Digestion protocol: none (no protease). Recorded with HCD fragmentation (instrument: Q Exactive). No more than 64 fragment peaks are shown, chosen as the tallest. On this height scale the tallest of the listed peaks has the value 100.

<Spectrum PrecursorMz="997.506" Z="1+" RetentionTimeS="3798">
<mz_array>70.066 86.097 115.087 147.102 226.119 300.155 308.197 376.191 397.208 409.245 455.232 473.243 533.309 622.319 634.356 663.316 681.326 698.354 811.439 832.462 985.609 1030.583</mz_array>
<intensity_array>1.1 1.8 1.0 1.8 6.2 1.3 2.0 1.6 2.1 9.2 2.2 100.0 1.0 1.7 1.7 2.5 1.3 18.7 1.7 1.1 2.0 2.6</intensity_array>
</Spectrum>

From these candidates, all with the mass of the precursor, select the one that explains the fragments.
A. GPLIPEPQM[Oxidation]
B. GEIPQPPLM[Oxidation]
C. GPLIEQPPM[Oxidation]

B, GEIPQPPLM[Oxidation].

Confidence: 0.99
Peak assignments:
- 376.191: y3
- 473.243: y4
- 698.354: y6
- 811.439: y7
- 300.155: b3
- 397.208: b4
- 622.319: b6
- 832.462: b8
- 409.245: y4-CH4SO
- 455.232: y4-H2O
- 634.356: y6-CH4SO
- 681.326: y6-NH3
- 226.119: internal PQ
- 308.197: internal PPL
- 533.309: internal PQPPL
- 70.066: imm(P)
- 86.097: imm(L/I)